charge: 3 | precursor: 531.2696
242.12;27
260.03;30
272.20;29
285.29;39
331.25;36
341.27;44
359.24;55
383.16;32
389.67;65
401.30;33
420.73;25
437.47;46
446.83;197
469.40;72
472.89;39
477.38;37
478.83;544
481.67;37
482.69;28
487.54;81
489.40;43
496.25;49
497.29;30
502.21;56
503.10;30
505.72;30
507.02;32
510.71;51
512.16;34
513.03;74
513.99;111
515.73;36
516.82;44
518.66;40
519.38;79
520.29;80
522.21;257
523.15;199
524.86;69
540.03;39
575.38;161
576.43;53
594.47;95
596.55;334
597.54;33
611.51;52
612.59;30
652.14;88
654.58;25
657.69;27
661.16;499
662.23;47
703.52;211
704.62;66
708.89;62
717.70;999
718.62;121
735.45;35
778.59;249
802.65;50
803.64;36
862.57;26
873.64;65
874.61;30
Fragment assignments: 596.55 -> y11++, 661.16 -> y12++, 717.70 -> y13++, 478.83 -> y13+++, 272.20 -> b3+, 401.30 -> b4+, 652.14 -> y12-H2O++ or y12-NH3++
Call: SALELTHTQGGQGHR
Match confidence: confident
Modified residues: none | Molecular formula: C65H106N24O23 | Precursor error: +0.4 ppm | Intensity explained: 40% | Cleavages seen: 3 of 14 | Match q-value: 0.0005 | Order not fixed by the main ion series: S1-A2, L5-R15

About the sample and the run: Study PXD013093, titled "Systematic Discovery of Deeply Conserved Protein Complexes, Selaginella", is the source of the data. The origin of the sample is Selaginella moellendorffii. Sample conditions: run type: fraction series; material: green tissue; extract: native protein extract, size exclusion chromatography; fraction: SEC fraction 06. The sample was digested using trypsin. Acquired on Orbitrap Fusion Lumos. Fragment masses are of low resolution, good to about 0.5 m/z.